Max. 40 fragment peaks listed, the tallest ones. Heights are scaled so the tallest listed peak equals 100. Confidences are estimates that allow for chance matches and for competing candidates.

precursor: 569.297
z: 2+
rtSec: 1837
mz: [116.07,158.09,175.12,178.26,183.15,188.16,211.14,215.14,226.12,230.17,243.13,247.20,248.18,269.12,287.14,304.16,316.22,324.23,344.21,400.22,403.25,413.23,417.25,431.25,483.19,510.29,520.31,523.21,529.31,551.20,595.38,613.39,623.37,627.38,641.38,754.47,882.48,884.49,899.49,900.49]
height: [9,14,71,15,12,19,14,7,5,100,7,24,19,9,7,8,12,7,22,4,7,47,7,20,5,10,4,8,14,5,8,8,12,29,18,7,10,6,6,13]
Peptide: [TMT6plex]-NS[Phospho]PLLER (prob. 0.99)
Chemical formula: C43[13C]4H82N12[15N]O17P
Theoretical neutral mass: 1136.5794 Da
Intensity explained: 56%
Cleavages seen: 5 of 6
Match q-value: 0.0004
Protein: Serine/threonine-protein kinase MARK2 (MARK2, Q7KZI7)
Measured neutral mass: 1136.579 Da
Annotated peaks:
y_1-NH3	158.09
y_1	175.12
tag ion	230.17
y_2-NH3	287.14
y_2	304.16
a_1	316.22
PLL internal	324.23
b_1	344.21
y_3-NH3	400.22
b_2-H3PO4	413.23
y_3	417.25
b_3-H3PO4	510.29
precursor-H3PO4 2+	520.31
b_4-H3PO4	623.37
y_5	627.38

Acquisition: The sample was obtained from Homo sapiens. Urea lysis, TCEP/chloroacetamide, Lys-C/trypsin digestion, HLB desalting; TiO2 phosphopeptide enrichment; TMT6plex labelling, pooling, high-pH RP fractionation; nLC1000 with 50 cm EasySpray C18, 70 min gradient, Orbitrap Fusion Lumos DDA positive mode, HCD. Conditions of this sample: strain: SGBS; material: preadipocyte cells; extract: TiO2-enriched phosphopeptides; multiplexed conditions: control and GPR146 knockdown, 3 replicates each. For digestion, trypsin was used. For these measurements the instrument was Orbitrap Fusion Lumos and fragmentation was done by HCD.